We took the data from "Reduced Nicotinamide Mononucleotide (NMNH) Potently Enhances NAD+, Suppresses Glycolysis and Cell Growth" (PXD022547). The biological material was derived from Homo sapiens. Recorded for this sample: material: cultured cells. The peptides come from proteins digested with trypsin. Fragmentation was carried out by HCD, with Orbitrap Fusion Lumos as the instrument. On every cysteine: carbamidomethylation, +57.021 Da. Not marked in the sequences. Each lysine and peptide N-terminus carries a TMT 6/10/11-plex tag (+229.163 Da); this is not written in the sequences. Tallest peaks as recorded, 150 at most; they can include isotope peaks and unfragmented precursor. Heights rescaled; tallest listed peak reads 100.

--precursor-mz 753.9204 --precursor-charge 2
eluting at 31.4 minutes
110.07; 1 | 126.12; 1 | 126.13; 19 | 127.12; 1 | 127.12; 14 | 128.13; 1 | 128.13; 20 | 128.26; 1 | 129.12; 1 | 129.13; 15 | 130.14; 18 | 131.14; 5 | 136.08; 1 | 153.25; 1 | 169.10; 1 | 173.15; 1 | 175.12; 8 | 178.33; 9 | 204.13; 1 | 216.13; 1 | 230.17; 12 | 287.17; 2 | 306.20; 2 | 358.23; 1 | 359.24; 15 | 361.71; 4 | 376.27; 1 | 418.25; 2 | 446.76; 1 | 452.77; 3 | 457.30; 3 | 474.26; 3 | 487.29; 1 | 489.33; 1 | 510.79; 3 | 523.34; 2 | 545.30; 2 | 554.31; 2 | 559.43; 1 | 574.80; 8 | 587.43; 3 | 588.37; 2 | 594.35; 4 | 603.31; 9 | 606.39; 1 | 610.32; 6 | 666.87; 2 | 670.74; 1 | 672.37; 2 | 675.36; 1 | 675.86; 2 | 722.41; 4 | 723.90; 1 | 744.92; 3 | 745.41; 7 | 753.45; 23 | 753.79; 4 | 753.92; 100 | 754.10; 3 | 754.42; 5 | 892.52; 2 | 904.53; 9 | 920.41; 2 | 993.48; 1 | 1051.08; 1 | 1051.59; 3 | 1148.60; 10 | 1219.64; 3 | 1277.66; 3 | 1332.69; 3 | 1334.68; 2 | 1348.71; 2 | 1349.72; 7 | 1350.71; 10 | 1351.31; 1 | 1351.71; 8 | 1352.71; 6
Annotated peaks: 126.12 reporter ion, 126.13 reporter ion, 127.12 reporter ion, 128.13 reporter ion, 128.13 reporter ion, 129.13 reporter ion, 130.14 reporter ion, 131.14 reporter ion, 175.12 y1, 230.17 intact tag, 359.24 y3, 452.77 b4(2+), 474.26 y4, 559.43 a1, 574.80 b6(2+), 587.43 b1, 603.31 y5, 610.32 b7(2+), 744.92 p-18(2+), 745.41 p-17(2+), 753.92 p(2+), 754.42 p(2+)+i, 904.53 b4, 920.41 y8, 1148.60 b6, 1219.64 b7
Peptide matches: {"KMADEDALR": 0.99}
PTMs: only the fixed ones | Elemental formula: C58[13C]8H113N15[15N]2O20S | Calculated mass: 1505.8278 Da | Precursor mass error: -1.0 ppm | Bond coverage: 6 of 8 | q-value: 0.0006 | Precursor neutral mass: 1505.826 Da | Stretches of unproven order: M2-D4